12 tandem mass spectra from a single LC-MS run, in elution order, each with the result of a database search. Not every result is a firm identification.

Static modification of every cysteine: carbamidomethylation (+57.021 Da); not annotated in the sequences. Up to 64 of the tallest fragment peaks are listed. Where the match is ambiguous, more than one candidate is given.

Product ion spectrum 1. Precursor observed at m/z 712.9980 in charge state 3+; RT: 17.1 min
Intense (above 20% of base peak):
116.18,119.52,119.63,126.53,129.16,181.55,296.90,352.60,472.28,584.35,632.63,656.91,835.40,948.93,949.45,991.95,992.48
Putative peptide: GPSPEGSSSTESSPEHPPKSR
Confidence in the match: about even, 60%
Runners-up: another sequence or form [about even, 40%]
Ions assigned: y5 584.35; y16²⁺ 835.40; y18³⁺ 632.63; y19²⁺ 991.95

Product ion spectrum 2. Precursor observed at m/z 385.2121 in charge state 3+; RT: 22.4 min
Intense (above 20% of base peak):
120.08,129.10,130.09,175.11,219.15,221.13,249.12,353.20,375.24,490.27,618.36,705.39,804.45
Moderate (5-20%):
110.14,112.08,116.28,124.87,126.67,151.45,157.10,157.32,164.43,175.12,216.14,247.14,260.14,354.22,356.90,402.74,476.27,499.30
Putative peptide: TTFVSKDISR
Confidence in the match: almost certain, 99%
Error: +0.5 ppm
Explained intensity: 73%
Backbone bonds with an ion: 7 of 9
Species: Homo sapiens
Ions assigned: y1 175.12; y3 375.24; y4 490.27; y5 618.36; y6 705.39; y6²⁺ 353.20; y7 804.45; y7²⁺ 402.74; y8²⁺ 476.27; a2 175.11; internal SK 216.14; internal FV-CO 219.15; internal TF-CO 221.13; internal FV 247.14; internal TF 249.12; immonium F 120.08

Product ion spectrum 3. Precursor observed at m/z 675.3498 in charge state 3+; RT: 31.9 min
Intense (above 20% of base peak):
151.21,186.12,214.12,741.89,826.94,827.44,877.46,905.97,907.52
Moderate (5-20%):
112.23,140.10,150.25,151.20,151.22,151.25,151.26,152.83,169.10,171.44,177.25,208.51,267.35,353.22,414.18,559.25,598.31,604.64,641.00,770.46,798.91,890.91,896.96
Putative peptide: NVGTGLCADTKHGALGSPLR
Confidence in the match: highly likely, 90%
Error: +0.3 ppm
Explained intensity: 62%
Backbone bonds with an ion: 6 of 19
Species: Homo sapiens
Ions assigned: y8 770.46; y9 907.52; y14²⁺ 741.89; y16²⁺ 826.94; y17²⁺ 877.46; y18²⁺ 905.97; b2 214.12; y18-H2O²⁺ 896.96; a2 186.12; y16²⁺+i 827.44

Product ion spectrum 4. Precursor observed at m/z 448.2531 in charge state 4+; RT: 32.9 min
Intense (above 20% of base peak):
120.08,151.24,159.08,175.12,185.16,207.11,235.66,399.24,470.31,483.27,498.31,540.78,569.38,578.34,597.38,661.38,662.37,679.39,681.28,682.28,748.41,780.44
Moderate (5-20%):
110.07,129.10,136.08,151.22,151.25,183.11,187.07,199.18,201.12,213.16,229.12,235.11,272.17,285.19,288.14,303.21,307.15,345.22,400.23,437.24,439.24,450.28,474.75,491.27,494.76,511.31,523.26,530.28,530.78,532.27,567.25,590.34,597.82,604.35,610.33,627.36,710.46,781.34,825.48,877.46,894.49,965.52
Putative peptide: LREVVLDANTTQFKR
Confidence in the match: almost certain, 99%
Error: -0.7 ppm
Explained intensity: 61%
Backbone bonds with an ion: 12 of 14
Species: Homo sapiens
Ions assigned: y1 175.12; y2 303.21; y3 450.28; y4 578.34; y5 679.39; y6 780.44; y7 894.49; y8 965.52; y8²⁺ 483.27; y9²⁺ 540.78; b3 399.24; b4 498.31; b5 597.38; b6 710.46; b7 825.48; y5-H2O 661.38; y5-NH3 662.37; y7-NH3 877.46; y7-NH3²⁺ 439.24; y8-NH3²⁺ 474.75; y9-NH3²⁺ 532.27; a4 470.31; a5 569.38; internal DA-CO 159.08; internal VL-CO 185.16; internal DA 187.07; internal EV-CO 201.12; internal VL 213.16; internal EV 229.12; immonium F 120.08

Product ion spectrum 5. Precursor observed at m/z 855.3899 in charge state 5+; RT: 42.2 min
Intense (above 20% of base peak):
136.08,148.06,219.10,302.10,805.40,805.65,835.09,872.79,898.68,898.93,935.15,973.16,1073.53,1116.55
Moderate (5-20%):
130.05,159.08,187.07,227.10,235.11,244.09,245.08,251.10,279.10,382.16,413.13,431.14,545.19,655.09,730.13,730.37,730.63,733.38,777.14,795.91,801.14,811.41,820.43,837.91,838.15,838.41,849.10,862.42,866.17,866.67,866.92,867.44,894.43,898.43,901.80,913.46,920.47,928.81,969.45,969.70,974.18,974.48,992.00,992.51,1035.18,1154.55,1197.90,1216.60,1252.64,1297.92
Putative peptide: SAPEPKKPEENPASKFSSASKYAALSVDGEDENEGEDYAE
Confidence in the match: highly likely, 90%
Error: -0.3 ppm
Explained intensity: 57%
Backbone bonds with an ion: 16 of 39
Species: Homo sapiens
Ions assigned: y1 148.06; y2 219.10; y3 382.16; b2 159.08; b15²⁺ 795.91; b19²⁺ 992.00; b21³⁺ 733.38; b23²⁺ 1216.60; b23³⁺ 811.41; b24³⁺ 835.09; b25³⁺ 872.79; b26³⁺ 901.80; b28³⁺ 973.16; b30³⁺ 1035.18; b31³⁺ 1073.53; b32³⁺ 1116.55; b33³⁺ 1154.55; b37³⁺ 1297.92; y1-H2O 130.05; internal GE 187.07; internal PE 227.10; internal FS 235.11; internal EN 244.09; internal ED 245.08; internal DY-CO 251.10; internal DY 279.10; internal DGE 302.10; internal GEDE 431.14; immonium Y 136.08; b19²⁺+i 992.51

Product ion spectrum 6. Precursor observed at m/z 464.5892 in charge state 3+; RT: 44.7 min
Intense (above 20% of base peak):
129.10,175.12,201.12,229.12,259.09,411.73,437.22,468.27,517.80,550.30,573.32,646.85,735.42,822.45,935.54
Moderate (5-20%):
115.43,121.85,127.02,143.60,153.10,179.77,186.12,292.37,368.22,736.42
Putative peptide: VEEVLSGKLFDR
Confidence in the match: almost certain, 99%
Error: +0.1 ppm
Explained intensity: 85%
Backbone bonds with an ion: 9 of 11
Species: Homo sapiens
Ions assigned: y1 175.12; y3 437.22; y4 550.30; y6 735.42; y6²⁺ 368.22; y7 822.45; y7²⁺ 411.73; y8 935.54; y8²⁺ 468.27; y9²⁺ 517.80; y11²⁺ 646.85; b2 229.12; y10-H2O²⁺ 573.32; a2 201.12; internal GK 186.12; internal EE 259.09

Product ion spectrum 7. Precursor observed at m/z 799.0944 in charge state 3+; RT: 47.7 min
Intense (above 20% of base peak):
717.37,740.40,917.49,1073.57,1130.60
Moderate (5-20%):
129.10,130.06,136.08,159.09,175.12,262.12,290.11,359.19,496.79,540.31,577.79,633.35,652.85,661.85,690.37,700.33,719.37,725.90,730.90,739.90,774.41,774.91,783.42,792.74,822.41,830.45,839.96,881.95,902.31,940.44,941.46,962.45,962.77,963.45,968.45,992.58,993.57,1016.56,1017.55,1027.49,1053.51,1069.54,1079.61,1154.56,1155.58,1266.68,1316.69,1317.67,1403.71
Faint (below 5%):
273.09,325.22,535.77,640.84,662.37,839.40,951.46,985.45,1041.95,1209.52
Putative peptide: KPVKHTAMVSWGGVSIPNSPFR
Confidence in the match: highly likely, 90%
Error: -0.7 ppm
Explained intensity: 66%
Backbone bonds with an ion: 10 of 21
Species: Homo sapiens
Ions assigned: y1 175.12; y6 717.37; y6²⁺ 359.19; y7 830.45; y8 917.49; y9 1016.56; y10 1073.57; y11 1130.60; y12 1316.69; y13 1403.71; b3 325.22; b9 992.58; b9²⁺ 496.79; b10 1079.61; b10²⁺ 540.31; b11²⁺ 633.35; b12²⁺ 661.85; b13²⁺ 690.37; b14²⁺ 739.90; b15²⁺ 783.42; b16²⁺ 839.96; b12-H2O²⁺ 652.85; b14-H2O²⁺ 730.90; b15-H2O²⁺ 774.41; b15-NH3²⁺ 774.91; immonium W 159.09; b14²⁺+i 740.40

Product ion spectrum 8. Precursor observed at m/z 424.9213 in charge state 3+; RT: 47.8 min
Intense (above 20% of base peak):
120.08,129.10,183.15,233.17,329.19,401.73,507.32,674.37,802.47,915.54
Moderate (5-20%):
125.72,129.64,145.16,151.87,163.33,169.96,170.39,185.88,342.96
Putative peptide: FLPLKTMLGPR
Confidence in the match: highly likely, 90%
Error: -0.3 ppm
Explained intensity: 63%
Backbone bonds with an ion: 4 of 10
Species: Homo sapiens
Ions assigned: y3 329.19; y6 674.37; y7 802.47; y7²⁺ 401.73; y8 915.54; a2 233.17; immonium F 120.08

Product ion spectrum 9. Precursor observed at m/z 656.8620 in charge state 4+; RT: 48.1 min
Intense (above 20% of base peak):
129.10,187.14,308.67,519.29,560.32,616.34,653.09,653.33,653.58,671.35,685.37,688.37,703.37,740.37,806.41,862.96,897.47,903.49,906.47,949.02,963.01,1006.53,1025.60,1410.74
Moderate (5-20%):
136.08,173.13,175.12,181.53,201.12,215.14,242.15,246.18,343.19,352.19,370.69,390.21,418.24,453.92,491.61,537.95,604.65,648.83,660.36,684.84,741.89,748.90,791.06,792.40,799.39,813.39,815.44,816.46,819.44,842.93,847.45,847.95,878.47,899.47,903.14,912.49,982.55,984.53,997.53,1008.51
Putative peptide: LQVKVTQLDPKEEEVSLQGINTR
Confidence in the match: highly likely, 90%
Error: +0.3 ppm
Explained intensity: 17%
Backbone bonds with an ion: 8 of 22
Species: Homo sapiens
Ions assigned: y1 175.12; y3 390.21; y5 560.32; y6 688.37; b2 242.15; b9 1025.60; b14²⁺ 819.44; b16²⁺ 912.49; y6-NH3 671.35; b16-H2O²⁺ 903.49
Probably mixed in: APEPRVIDREGVYEISLSPTGVSR, charge 4, m/z 657.60; its peaks: y4 418.24; y5 519.29; y6 616.34; y7 703.37; y8 816.46; b8 878.47

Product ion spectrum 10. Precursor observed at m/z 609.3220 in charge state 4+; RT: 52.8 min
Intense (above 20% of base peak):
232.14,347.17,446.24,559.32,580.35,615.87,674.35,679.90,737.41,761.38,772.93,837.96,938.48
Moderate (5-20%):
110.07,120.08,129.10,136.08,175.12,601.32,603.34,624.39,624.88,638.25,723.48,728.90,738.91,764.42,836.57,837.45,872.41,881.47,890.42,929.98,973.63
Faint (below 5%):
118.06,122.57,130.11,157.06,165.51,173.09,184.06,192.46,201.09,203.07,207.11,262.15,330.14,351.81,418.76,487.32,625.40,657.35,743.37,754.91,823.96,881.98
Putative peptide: LRLGIAVIHGEAQDAESDLVDGR
Confidence in the match: almost certain, 99%
Error: -0.9 ppm
Explained intensity: 80%
Backbone bonds with an ion: 15 of 22
Species: Homo sapiens
Ions assigned: y1 175.12; y2 232.14; y3 347.17; y4 446.24; y5 559.32; y6 674.35; y7 761.38; y8 890.42; b7 723.48; b8 836.57; b9 973.63; b9²⁺ 487.32; b11²⁺ 580.35; b12²⁺ 615.87; b13²⁺ 679.90; b14²⁺ 737.41; b15²⁺ 772.93; b16²⁺ 837.45; b18²⁺ 938.48; y3-NH3 330.14; y7-H2O 743.37; y8-H2O 872.41; b14-NH3²⁺ 728.90; b15-NH3²⁺ 764.42; internal EA-CO 173.09; internal EA 201.09; internal SD 203.07; immonium H 110.07; b16²⁺+i 837.96

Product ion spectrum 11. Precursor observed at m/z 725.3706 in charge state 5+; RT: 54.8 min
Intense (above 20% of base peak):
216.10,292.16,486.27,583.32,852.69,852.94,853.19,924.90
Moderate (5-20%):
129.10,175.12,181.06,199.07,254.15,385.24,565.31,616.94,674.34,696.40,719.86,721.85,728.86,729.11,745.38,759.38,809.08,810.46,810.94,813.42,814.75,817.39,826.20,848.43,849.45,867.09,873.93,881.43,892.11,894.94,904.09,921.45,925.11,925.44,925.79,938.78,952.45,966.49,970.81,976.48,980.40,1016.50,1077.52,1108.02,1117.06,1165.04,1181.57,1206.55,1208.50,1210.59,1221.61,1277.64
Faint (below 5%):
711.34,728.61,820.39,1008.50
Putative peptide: SQGTLIIHSEDPLTVKDPICAHGNDDLLPPVDR
Confidence in the match: almost certain, 99%
Error: +1.9 ppm
Explained intensity: 51%
Backbone bonds with an ion: 15 of 32
Species: Homo sapiens
Ions assigned: y1 175.12; y4 486.27; y5 583.32; y5²⁺ 292.16; y6 696.40; y11 1210.59; y12²⁺ 674.34; y16²⁺ 894.94; y17²⁺ 952.45; y18²⁺ 1016.50; y22²⁺ 1221.61; y22³⁺ 814.75; y25³⁺ 925.11; y26³⁺ 970.81; y27³⁺ 1008.50; b2 216.10; b11 1181.57; b21³⁺ 759.38; b26³⁺ 938.78; b27³⁺ 976.48; y5-H2O 565.31; b2-NH3 199.07; internal GTLI 385.24

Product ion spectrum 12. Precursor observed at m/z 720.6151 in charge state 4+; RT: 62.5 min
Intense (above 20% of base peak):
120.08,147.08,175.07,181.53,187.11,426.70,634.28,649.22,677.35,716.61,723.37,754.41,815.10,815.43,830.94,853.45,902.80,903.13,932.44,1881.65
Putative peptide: SSFDALKELNDTLKKQLNEASEENR
Confidence in the match: about even, 60%
Runners-up: another sequence or form [about even, 40%]
Ions assigned: y5 634.28; y12²⁺ 723.37; y21³⁺ 815.10; y22³⁺ 853.45; b2 175.07; a2 147.08; immonium F 120.08; y21³⁺+i 815.43

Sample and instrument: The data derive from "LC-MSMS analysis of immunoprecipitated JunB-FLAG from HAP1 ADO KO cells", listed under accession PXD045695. Derived from Homo sapiens. Sample details: strain: HAP1; material: cells; genotype: ADO knockout, transfected with JUNB-FLAG plasmid; health: chronic myelogenous leukemia derived cell line; treatment: non-targeting control siRNA; dose: 25 nM siRNA; medium: IMDM; extract: JUNB-FLAG immunoprecipitation (Flag-Trap), Arg-C digest. Note that the data were acquired on Orbitrap Eclipse with HCD fragmentation.